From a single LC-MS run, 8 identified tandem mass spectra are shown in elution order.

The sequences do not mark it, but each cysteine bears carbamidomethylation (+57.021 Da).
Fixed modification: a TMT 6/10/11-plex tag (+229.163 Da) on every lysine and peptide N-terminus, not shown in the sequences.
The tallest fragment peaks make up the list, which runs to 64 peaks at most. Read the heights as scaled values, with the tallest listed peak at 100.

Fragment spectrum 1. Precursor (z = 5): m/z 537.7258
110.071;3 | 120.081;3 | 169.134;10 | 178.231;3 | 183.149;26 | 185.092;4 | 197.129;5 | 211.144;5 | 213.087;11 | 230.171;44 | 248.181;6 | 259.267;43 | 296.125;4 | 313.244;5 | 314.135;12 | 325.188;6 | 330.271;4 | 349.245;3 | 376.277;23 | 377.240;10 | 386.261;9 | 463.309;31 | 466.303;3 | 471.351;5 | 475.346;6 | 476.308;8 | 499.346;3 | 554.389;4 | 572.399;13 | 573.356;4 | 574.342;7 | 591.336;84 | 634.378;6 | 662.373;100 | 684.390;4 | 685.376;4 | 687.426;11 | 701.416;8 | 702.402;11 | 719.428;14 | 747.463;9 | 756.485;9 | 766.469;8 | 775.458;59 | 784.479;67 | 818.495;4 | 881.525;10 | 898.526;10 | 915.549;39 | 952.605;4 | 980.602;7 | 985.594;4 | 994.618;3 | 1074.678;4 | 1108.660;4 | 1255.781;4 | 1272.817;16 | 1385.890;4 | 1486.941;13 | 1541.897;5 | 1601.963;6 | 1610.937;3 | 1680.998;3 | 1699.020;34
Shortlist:
  FVDALPIPDTLKPVQQSK via the M+1 peak, 99%
Fragment ions:
110.071;3 "?" | 120.081;3 "immonium F" | 169.134;10 "internal PV-CO" | 178.231;3 "?" | 183.149;26 "internal LP-CO" | 185.092;4 "internal PD-CO" | 197.129;5 "internal PV" | 211.144;5 "internal LP" | 213.087;11 "internal PD" | 230.171;44 "tag ion" | 248.181;6 "?" | 259.267;43 "?" | 296.125;4 "internal PDT-H2O" | 313.244;5 "?" | 314.135;12 "internal PDT" | 325.188;6 "internal PVQ" | 330.271;4 "?" | 349.245;3 "a1" | 376.277;23 "y1" | 377.240;10 "b1" | 386.261;9 "?" | 463.309;31 "y2" | 466.303;3 "?" | 471.351;5 "internal LK" | 475.346;6 "?" | 476.308;8 "b2" | 499.346;3 "?" | 554.389;4 "internal KPV" | 572.399;13 "internal TLK" | 573.356;4 "y3-H2O" | 574.342;7 "y3-NH3" | 591.336;84 "b3" | 634.378;6 "a4" | 662.373;100 "b4" | 684.390;4 "?" | 685.376;4 "?" | 687.426;11 "internal DTLK" | 701.416;8 "y4-H2O" | 702.402;11 "y4-NH3" | 719.428;14 "y4" | 747.463;9 "a5" | 756.485;9 "?" | 766.469;8 "?" | 775.458;59 "b5" | 784.479;67 "internal PDTLK" | 818.495;4 "y5" | 881.525;10 "?" | 898.526;10 "y6-NH3" | 915.549;39 "y6" | 952.605;4 "?" | 980.602;7 "?" | 985.594;4 "b7" | 994.618;3 "?" | 1074.678;4 "?" | 1108.660;4 "?" | 1255.781;4 "y7-NH3" | 1272.817;16 "y7" | 1385.890;4 "y8" | 1486.941;13 "y9" | 1541.897;5 "?" | 1601.963;6 "y10" | 1610.937;3 "?" | 1680.998;3 "y11-H2O" | 1699.020;34 "y11"

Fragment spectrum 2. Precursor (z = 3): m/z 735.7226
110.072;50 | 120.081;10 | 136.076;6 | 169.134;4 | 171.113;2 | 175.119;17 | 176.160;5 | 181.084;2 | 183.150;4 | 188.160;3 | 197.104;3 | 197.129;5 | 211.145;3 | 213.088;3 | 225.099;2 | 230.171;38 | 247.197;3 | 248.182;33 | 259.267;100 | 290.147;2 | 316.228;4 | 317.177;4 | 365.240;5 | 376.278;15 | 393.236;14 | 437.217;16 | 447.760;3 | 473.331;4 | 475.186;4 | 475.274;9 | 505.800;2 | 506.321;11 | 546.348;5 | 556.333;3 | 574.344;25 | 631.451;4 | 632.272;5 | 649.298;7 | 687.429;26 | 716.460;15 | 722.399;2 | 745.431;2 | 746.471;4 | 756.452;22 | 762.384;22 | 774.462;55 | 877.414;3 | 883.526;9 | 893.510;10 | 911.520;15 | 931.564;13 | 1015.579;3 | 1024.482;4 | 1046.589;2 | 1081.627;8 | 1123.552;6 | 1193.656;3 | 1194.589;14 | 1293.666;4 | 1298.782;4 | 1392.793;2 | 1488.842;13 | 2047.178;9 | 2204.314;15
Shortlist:
  SASVLSHVAVFDIPDFDR via the M+1 peak, 99%
Fragment ions:
110.072;50 "immonium H" | 120.081;10 "immonium F" | 136.076;6 "?" | 169.134;4 "?" | 171.113;2 "internal VA" | 175.119;17 "y1" | 176.160;5 "?" | 181.084;2 "?" | 183.150;4 "internal IP-CO" | 188.160;3 "?" | 197.104;3 "internal SH-CO" | 197.129;5 "?" | 211.145;3 "internal IP" | 213.088;3 "internal PD" | 225.099;2 "internal SH" | 230.171;38 "tag ion" | 247.197;3 "?" | 248.182;33 "?" | 259.267;100 "?" | 290.147;2 "y2" | 316.228;4 "?" | 317.177;4 "?" | 365.240;5 "?" | 376.278;15 "?" | 393.236;14 "?" | 437.217;16 "y3" | 447.760;3 "?" | 473.331;4 "?" | 475.186;4 "internal PDFD" | 475.274;9 "b3" | 505.800;2 "b8 2+" | 506.321;11 "?" | 546.348;5 "a4" | 556.333;3 "b4-H2O" | 574.344;25 "b4" | 631.451;4 "?" | 632.272;5 "y5-NH3" | 649.298;7 "y5" | 687.429;26 "b5" | 716.460;15 "?" | 722.399;2 "?" | 745.431;2 "?" | 746.471;4 "a6" | 756.452;22 "b6-H2O" | 762.384;22 "y6" | 774.462;55 "b6" | 877.414;3 "y7" | 883.526;9 "a7" | 893.510;10 "b7-H2O" | 911.520;15 "b7" | 931.564;13 "?" | 1015.579;3 "?" | 1024.482;4 "y8" | 1046.589;2 "?" | 1081.627;8 "b9" | 1123.552;6 "y9" | 1193.656;3 "?" | 1194.589;14 "y10" | 1293.666;4 "y11" | 1298.782;4 "?" | 1392.793;2 "?" | 1488.842;13 "?" | 2047.178;9 "?" | 2204.314;15 "?"

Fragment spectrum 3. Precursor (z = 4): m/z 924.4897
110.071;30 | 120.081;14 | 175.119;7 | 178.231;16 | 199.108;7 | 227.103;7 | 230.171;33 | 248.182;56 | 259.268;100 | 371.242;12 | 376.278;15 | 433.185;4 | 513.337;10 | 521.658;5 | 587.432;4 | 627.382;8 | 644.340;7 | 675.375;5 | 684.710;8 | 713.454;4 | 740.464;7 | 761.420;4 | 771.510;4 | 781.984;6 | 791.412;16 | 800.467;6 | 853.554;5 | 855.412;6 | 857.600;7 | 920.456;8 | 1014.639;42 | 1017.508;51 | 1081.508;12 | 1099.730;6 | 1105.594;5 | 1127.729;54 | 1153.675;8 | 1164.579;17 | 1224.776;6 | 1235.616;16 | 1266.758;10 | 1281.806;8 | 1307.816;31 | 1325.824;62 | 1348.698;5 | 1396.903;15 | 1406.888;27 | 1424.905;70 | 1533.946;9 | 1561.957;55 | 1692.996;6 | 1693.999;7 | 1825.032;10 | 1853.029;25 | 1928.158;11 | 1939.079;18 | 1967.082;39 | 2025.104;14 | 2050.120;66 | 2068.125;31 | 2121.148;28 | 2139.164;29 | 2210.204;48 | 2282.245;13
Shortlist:
  KQGIELPTVHMCNTAAAIAFPEFSADM[Oxidation]IR via the M+2 peak, 90%
Fragment ions:
110.071;30 "immonium H" | 120.081;14 "immonium F" | 175.119;7 "y1" | 178.231;16 "?" | 199.108;7 "internal PT" | 227.103;7 "internal PE" | 230.171;33 "tag ion" | 248.182;56 "?" | 259.268;100 "?" | 371.242;12 "y3-CH4SO" | 376.278;15 "?" | 433.185;4 "?" | 513.337;10 "?" | 521.658;5 "?" | 587.432;4 "b1" | 627.382;8 "?" | 644.340;7 "y6-CH4SO" | 675.375;5 "?" | 684.710;8 "?" | 713.454;4 "?" | 740.464;7 "?" | 761.420;4 "?" | 771.510;4 "?" | 781.984;6 "?" | 791.412;16 "y7-CH4SO" | 800.467;6 "?" | 853.554;5 "?" | 855.412;6 "y7" | 857.600;7 "?" | 920.456;8 "y8-CH4SO" | 1014.639;42 "b5" | 1017.508;51 "y9-CH4SO" | 1081.508;12 "y9" | 1099.730;6 "a6" | 1105.594;5 "b16 2+" | 1127.729;54 "b6" | 1153.675;8 "?" | 1164.579;17 "y10-CH4SO" | 1224.776;6 "b7" | 1235.616;16 "y11-CH4SO" | 1266.758;10 "?" | 1281.806;8 "?" | 1307.816;31 "b8-H2O" | 1325.824;62 "b8" | 1348.698;5 "y12-CH4SO" | 1396.903;15 "a9" | 1406.888;27 "b9-H2O" | 1424.905;70 "b9" | 1533.946;9 "?" | 1561.957;55 "b10" | 1692.996;6 "b11" | 1693.999;7 "b11 13C" | 1825.032;10 "a12" | 1853.029;25 "b12" | 1928.158;11 "?" | 1939.079;18 "a13" | 1967.082;39 "b13" | 2025.104;14 "?" | 2050.120;66 "b14-H2O" | 2068.125;31 "b14" | 2121.148;28 "b15-H2O" | 2139.164;29 "b15" | 2210.204;48 "b16" | 2282.245;13 "?"

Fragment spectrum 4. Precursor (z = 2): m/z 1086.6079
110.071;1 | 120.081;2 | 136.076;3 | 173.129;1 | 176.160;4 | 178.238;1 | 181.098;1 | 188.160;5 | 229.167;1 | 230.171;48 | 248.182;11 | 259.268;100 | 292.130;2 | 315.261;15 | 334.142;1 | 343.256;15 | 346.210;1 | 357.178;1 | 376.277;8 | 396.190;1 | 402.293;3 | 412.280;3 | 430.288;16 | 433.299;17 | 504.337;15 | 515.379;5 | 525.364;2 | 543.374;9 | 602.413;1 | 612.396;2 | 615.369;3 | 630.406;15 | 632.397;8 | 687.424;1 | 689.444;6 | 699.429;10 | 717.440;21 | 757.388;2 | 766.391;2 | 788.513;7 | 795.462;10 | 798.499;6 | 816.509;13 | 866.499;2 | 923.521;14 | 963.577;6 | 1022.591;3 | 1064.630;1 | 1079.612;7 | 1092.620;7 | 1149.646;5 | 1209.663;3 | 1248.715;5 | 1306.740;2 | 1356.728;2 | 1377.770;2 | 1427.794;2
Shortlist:
  ISLSSVFEGVGAYQAGK via the M+1 peak, 99%
Fragment ions:
110.071;1 "?" | 120.081;2 "immonium F" | 136.076;3 "immonium Y" | 173.129;1 "?" | 176.160;4 "?" | 178.238;1 "?" | 181.098;1 "?" | 188.160;5 "?" | 229.167;1 "?" | 230.171;48 "tag ion" | 248.182;11 "?" | 259.268;100 "?" | 292.130;2 "internal YQ" | 315.261;15 "a1" | 334.142;1 "internal FEG" | 343.256;15 "b1" | 346.210;1 "?" | 357.178;1 "?" | 376.277;8 "y1" | 396.190;1 "?" | 402.293;3 "a2" | 412.280;3 "b2-H2O" | 430.288;16 "b2" | 433.299;17 "y2" | 504.337;15 "y3" | 515.379;5 "a3" | 525.364;2 "b3-H2O" | 543.374;9 "b3" | 602.413;1 "a4" | 612.396;2 "b4-H2O" | 615.369;3 "y4-NH3" | 630.406;15 "b4" | 632.397;8 "y4" | 687.424;1 "?" | 689.444;6 "a5" | 699.429;10 "b5-H2O" | 717.440;21 "b5" | 757.388;2 "?" | 766.391;2 "?" | 788.513;7 "a6" | 795.462;10 "y5" | 798.499;6 "b6-H2O" | 816.509;13 "b6" | 866.499;2 "y6" | 923.521;14 "y7" | 963.577;6 "b7" | 1022.591;3 "y8" | 1064.630;1 "a8" | 1079.612;7 "y9" | 1092.620;7 "b8" | 1149.646;5 "b9" | 1209.663;3 "?" | 1248.715;5 "b10" | 1306.740;2 "?" | 1356.728;2 "?" | 1377.770;2 "?" | 1427.794;2 "?"

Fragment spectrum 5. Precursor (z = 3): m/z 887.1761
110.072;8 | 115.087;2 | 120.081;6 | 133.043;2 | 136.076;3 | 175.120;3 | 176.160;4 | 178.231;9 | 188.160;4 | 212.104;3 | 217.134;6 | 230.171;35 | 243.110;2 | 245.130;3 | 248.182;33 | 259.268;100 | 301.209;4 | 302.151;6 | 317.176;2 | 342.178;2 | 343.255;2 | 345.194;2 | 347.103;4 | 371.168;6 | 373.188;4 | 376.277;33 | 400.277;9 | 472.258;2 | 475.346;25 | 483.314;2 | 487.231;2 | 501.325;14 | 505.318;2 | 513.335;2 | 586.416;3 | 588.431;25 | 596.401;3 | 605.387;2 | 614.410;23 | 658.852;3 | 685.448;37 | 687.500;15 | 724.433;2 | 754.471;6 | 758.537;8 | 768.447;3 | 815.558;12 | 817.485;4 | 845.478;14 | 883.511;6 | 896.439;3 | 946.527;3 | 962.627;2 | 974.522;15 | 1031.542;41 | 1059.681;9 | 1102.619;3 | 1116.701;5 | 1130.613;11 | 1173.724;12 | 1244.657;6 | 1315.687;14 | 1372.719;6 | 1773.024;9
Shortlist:
  AVTLACEGVNAGIGGPFGAVIVK via the M+1 peak, 99%
Fragment ions:
110.072;8 "?" | 115.087;2 "?" | 120.081;6 "immonium F" | 133.043;2 "immonium C(cam)" | 136.076;3 "?" | 175.120;3 "?" | 176.160;4 "?" | 178.231;9 "?" | 188.160;4 "?" | 212.104;3 "internal GGP" | 217.134;6 "internal PF-CO" | 230.171;35 "tag ion" | 243.110;2 "internal NAG" | 245.130;3 "internal PF" | 248.182;33 "?" | 259.268;100 "?" | 301.209;4 "b1" | 302.151;6 "internal GPF" | 317.176;2 "?" | 342.178;2 "internal GVNA" | 343.255;2 "?" | 345.194;2 "?" | 347.103;4 "internal CEG" | 371.168;6 "?" | 373.188;4 "internal PFGA" | 376.277;33 "y1" | 400.277;9 "b2" | 472.258;2 "internal PFGAV" | 475.346;25 "y2" | 483.314;2 "b3-H2O" | 487.231;2 "?" | 501.325;14 "b3" | 505.318;2 "?" | 513.335;2 "?" | 586.416;3 "a4" | 588.431;25 "y3" | 596.401;3 "b4-H2O" | 605.387;2 "?" | 614.410;23 "b4" | 658.852;3 "?" | 685.448;37 "b5" | 687.500;15 "y4" | 724.433;2 "?" | 754.471;6 "?" | 758.537;8 "y5" | 768.447;3 "?" | 815.558;12 "y6" | 817.485;4 "a6" | 845.478;14 "b6" | 883.511;6 "?" | 896.439;3 "?" | 946.527;3 "a7" | 962.627;2 "y7" | 974.522;15 "b7" | 1031.542;41 "b8" | 1059.681;9 "y8" | 1102.619;3 "a9" | 1116.701;5 "y9" | 1130.613;11 "b9" | 1173.724;12 "y10" | 1244.657;6 "b10" | 1315.687;14 "b11" | 1372.719;6 "b12" | 1773.024;9 "?"

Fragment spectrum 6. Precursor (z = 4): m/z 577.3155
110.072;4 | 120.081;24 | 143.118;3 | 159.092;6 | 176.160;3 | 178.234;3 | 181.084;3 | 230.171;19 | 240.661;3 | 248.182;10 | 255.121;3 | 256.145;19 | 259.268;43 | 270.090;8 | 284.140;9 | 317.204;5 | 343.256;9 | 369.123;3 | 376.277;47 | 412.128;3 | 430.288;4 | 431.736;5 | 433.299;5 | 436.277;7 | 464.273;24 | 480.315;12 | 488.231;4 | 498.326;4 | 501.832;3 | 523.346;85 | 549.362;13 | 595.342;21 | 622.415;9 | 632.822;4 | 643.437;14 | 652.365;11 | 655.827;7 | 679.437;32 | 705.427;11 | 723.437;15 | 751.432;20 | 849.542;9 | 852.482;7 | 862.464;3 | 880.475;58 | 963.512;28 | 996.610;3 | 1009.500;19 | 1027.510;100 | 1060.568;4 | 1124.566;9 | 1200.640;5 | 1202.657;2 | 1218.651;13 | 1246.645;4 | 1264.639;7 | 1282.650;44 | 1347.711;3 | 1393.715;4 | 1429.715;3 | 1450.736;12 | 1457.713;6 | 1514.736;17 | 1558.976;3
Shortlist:
  LHN[Deamidated]GVEM[Oxidation]PWFGLGVFK, 99%
Fragment ions:
110.072;4 "immonium H" | 120.081;24 "immonium F" | 143.118;3 "?" | 159.092;6 "immonium W" | 176.160;3 "?" | 178.234;3 "?" | 181.084;3 "?" | 230.171;19 "tag ion" | 240.661;3 "b2 2+" | 248.182;10 "?" | 255.121;3 "?" | 256.145;19 "internal PW-CO" | 259.268;43 "?" | 270.090;8 "?" | 284.140;9 "internal PW" | 317.204;5 "?" | 343.256;9 "b1" | 369.123;3 "?" | 376.277;47 "y1" | 412.128;3 "?" | 430.288;4 "?" | 431.736;5 "b6-H2O 2+" | 433.299;5 "?" | 436.277;7 "?" | 464.273;24 "?" | 480.315;12 "b2" | 488.231;4 "internal PWFG" | 498.326;4 "?" | 501.832;3 "?" | 523.346;85 "y2" | 549.362;13 "?" | 595.342;21 "b3" | 622.415;9 "y3" | 632.822;4 "?" | 643.437;14 "?" | 652.365;11 "b4" | 655.827;7 "b9 2+" | 679.437;32 "y4" | 705.427;11 "?" | 723.437;15 "a5" | 751.432;20 "b5" | 849.542;9 "y6" | 852.482;7 "a6" | 862.464;3 "b6-H2O" | 880.475;58 "b6" | 963.512;28 "b7-CH4SO" | 996.610;3 "y7" | 1009.500;19 "b7-H2O" | 1027.510;100 "b7" | 1060.568;4 "b8-CH4SO" | 1124.566;9 "b8" | 1200.640;5 "?" | 1202.657;2 "?" | 1218.651;13 "?" | 1246.645;4 "b9-CH4SO" | 1264.639;7 "?" | 1282.650;44 "?" | 1347.711;3 "?" | 1393.715;4 "b10-CH4SO" | 1429.715;3 "a10" | 1450.736;12 "b11-CH4SO" | 1457.713;6 "b10" | 1514.736;17 "b11" | 1558.976;3 "?"

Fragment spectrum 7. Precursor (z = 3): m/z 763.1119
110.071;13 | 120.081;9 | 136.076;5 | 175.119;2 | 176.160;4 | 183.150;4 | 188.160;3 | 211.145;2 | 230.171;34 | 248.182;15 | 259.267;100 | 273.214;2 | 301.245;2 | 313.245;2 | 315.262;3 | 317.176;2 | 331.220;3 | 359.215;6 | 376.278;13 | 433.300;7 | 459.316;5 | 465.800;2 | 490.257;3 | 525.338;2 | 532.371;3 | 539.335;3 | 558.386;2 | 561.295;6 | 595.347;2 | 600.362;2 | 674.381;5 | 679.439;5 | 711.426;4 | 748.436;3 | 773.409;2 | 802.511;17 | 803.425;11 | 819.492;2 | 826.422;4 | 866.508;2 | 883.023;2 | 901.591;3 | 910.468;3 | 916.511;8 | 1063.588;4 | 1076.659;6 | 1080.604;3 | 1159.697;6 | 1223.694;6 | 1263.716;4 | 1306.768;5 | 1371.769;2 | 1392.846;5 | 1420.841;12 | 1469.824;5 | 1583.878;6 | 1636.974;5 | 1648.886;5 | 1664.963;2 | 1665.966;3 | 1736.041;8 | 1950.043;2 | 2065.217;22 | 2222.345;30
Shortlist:
  EMALELFKPFVM[Oxidation]K via the M+1 peak, 99%
Fragment ions:
110.071;13 "?" | 120.081;9 "immonium F" | 136.076;5 "?" | 175.119;2 "?" | 176.160;4 "?" | 183.150;4 "?" | 188.160;3 "?" | 211.145;2 "?" | 230.171;34 "tag ion" | 248.182;15 "?" | 259.267;100 "?" | 273.214;2 "?" | 301.245;2 "?" | 313.245;2 "?" | 315.262;3 "?" | 317.176;2 "?" | 331.220;3 "a1" | 359.215;6 "b1" | 376.278;13 "y1" | 433.300;7 "?" | 459.316;5 "y2-CH4SO" | 465.800;2 "?" | 490.257;3 "b2" | 525.338;2 "?" | 532.371;3 "?" | 539.335;3 "?" | 558.386;2 "y3-CH4SO" | 561.295;6 "b3" | 595.347;2 "?" | 600.362;2 "?" | 674.381;5 "b4" | 679.439;5 "?" | 711.426;4 "?" | 748.436;3 "?" | 773.409;2 "?" | 802.511;17 "y5-CH4SO" | 803.425;11 "b5" | 819.492;2 "?" | 826.422;4 "?" | 866.508;2 "y5" | 883.023;2 "?" | 901.591;3 "?" | 910.468;3 "?" | 916.511;8 "b6" | 1063.588;4 "b7" | 1076.659;6 "?" | 1080.604;3 "?" | 1159.697;6 "?" | 1223.694;6 "?" | 1263.716;4 "?" | 1306.768;5 "?" | 1371.769;2 "?" | 1392.846;5 "a8" | 1420.841;12 "b8" | 1469.824;5 "?" | 1583.878;6 "?" | 1636.974;5 "a10" | 1648.886;5 "?" | 1664.963;2 "b10" | 1665.966;3 "b10 13C" | 1736.041;8 "?" | 1950.043;2 "?" | 2065.217;22 "?" | 2222.345;30 "?"

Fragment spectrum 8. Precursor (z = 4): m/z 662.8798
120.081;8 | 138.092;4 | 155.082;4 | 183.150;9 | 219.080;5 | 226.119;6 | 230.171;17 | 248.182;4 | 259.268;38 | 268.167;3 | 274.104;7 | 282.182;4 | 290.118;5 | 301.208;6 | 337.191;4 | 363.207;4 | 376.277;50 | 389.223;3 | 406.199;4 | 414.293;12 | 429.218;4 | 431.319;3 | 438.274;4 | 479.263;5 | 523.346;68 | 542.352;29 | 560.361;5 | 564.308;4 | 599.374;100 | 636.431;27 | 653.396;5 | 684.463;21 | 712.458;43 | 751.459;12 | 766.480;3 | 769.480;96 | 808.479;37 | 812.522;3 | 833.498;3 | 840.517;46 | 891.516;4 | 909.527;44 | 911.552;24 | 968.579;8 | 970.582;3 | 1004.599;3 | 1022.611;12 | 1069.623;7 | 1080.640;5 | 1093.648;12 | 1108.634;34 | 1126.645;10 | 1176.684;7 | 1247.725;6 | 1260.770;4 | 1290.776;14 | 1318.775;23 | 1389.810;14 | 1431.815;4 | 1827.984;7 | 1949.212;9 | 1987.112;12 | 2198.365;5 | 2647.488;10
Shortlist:
  ALQGIGAAGTGPIAM[Oxidation]ALTGDLFK via the M+1 peak, 95%
Fragment ions:
120.081;8 "immonium F" | 138.092;4 "?" | 155.082;4 "internal GP" | 183.150;9 "?" | 219.080;5 "internal AM[Oxidation]" | 226.119;6 "?" | 230.171;17 "tag ion" | 248.182;4 "?" | 259.268;38 "?" | 268.167;3 "internal GPI" | 274.104;7 "internal TGD" | 282.182;4 "internal PIA" | 290.118;5 "internal AM[Oxidation]A" | 301.208;6 "b1" | 337.191;4 "?" | 363.207;4 "?" | 376.277;50 "y1" | 389.223;3 "?" | 406.199;4 "?" | 414.293;12 "b2" | 429.218;4 "internal PIAM[Oxidation]" | 431.319;3 "?" | 438.274;4 "?" | 479.263;5 "?" | 523.346;68 "y2" | 542.352;29 "b3" | 560.361;5 "?" | 564.308;4 "?" | 599.374;100 "b4" | 636.431;27 "y3" | 653.396;5 "?" | 684.463;21 "a5" | 712.458;43 "b5" | 751.459;12 "y4" | 766.480;3 "?" | 769.480;96 "b6" | 808.479;37 "y5" | 812.522;3 "a7" | 833.498;3 "?" | 840.517;46 "b7" | 891.516;4 "y6-H2O" | 909.527;44 "y6" | 911.552;24 "b8" | 968.579;8 "b9" | 970.582;3 "?" | 1004.599;3 "y7-H2O" | 1022.611;12 "y7" | 1069.623;7 "b10" | 1080.640;5 "?" | 1093.648;12 "y8" | 1108.634;34 "b11-H2O" | 1126.645;10 "b11" | 1176.684;7 "y9-CH4SO" | 1247.725;6 "y10-CH4SO" | 1260.770;4 "?" | 1290.776;14 "?" | 1318.775;23 "b13-H2O" | 1389.810;14 "b14-H2O" | 1431.815;4 "?" | 1827.984;7 "?" | 1949.212;9 "?" | 1987.112;12 "?" | 2198.365;5 "?" | 2647.488;10 "prec"

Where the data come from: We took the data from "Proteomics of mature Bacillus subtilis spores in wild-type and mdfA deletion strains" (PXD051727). Species of origin: Bacillus subtilis PY79. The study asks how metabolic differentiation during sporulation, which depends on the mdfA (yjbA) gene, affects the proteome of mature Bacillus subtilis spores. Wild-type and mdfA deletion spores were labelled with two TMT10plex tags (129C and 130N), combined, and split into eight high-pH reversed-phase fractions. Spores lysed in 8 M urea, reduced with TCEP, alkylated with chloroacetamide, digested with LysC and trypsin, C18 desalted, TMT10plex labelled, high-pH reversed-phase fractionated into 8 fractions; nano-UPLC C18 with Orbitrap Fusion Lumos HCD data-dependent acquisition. Sample conditions: strain: PY79; material: mature spores; extract: high pH reversed-phase peptide fraction; fraction: 7. Digested with trypsin.